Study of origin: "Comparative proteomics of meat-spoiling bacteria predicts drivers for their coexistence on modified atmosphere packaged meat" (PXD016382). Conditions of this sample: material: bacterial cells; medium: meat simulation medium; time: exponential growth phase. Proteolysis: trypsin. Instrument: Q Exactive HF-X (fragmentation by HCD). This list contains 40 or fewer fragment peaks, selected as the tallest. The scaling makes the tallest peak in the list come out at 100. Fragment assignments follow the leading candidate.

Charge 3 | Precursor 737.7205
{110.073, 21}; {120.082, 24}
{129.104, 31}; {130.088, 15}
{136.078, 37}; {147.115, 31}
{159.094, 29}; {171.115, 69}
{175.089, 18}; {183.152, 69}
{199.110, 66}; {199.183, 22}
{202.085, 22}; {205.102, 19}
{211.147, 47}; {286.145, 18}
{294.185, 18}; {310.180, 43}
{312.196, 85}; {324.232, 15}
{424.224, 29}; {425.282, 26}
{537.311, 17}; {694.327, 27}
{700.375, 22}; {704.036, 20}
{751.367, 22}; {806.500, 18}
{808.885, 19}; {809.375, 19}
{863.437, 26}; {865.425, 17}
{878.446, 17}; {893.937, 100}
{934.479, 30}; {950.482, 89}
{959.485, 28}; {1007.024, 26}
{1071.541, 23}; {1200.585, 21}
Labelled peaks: 110.073 H immonium; 129.104 y_1-H2O; 130.088 y_1-NH3; 136.078 Y immonium; 147.115 y_1; 159.094 W immonium; 171.115 a_2; 183.152 internal PI-CO; 199.110 b_2; 211.147 internal PI; 286.145 internal GLD; 294.185 b_3-H2O; 310.180 y_2; 312.196 b_3; 324.232 internal PIL; 424.224 y_3; 425.282 b_4; 537.311 y_4; 700.375 y_5; 704.036 y_17 3+; 751.367 y_11 2+; 808.885 y_12 2+; 863.437 y_6; 865.425 y_13 2+; 893.937 y_14 2+; 934.479 y_7; 950.482 y_15 2+; 1007.024 y_16 2+; 1071.541 y_8; 1200.585 y_9
Putative peptide: TPILGLDVW[Oxidation]EHAYYLNYK
Assignment confidence: likely
Precursor neutral mass: 2210.140 Da